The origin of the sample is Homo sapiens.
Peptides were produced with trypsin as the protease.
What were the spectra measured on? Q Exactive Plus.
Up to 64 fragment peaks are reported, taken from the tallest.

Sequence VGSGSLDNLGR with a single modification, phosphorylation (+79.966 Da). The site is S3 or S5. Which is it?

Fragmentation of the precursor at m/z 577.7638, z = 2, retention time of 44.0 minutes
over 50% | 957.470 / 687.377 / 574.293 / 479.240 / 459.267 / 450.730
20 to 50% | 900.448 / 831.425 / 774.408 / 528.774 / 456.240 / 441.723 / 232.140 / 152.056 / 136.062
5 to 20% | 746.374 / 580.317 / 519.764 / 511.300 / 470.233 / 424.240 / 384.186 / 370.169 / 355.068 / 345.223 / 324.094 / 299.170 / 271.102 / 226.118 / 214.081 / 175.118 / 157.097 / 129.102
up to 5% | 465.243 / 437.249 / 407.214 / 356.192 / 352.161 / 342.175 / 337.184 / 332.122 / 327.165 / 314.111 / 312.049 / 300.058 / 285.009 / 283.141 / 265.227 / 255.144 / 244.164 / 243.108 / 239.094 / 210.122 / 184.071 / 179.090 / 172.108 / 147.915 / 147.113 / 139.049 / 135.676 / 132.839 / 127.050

Site = S3; peptide = VGS[+79.9663]GSLDNLGR. On the basis of b3 at 324.094, y7 at 774.408 and y8 at 831.425, the site that fits is S3, not S5.

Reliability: 99%
Labelled peaks:
129.102: a2
157.097: b2
175.118: y1
226.118: b3-H3PO4
232.140: y2
283.141: b4-H3PO4
324.094: b3
345.223: y3
370.169: b5-H3PO4
407.214: y8-H2O++
450.730: y9-H3PO4++
456.240: int(LDNL)
459.267: y4
479.240: y10-H3PO4++
528.774: precursor-H3PO4++
574.293: y5
687.377: y6
774.408: y7
831.425: y8
900.448: y9-H3PO4
957.470: y10-H3PO4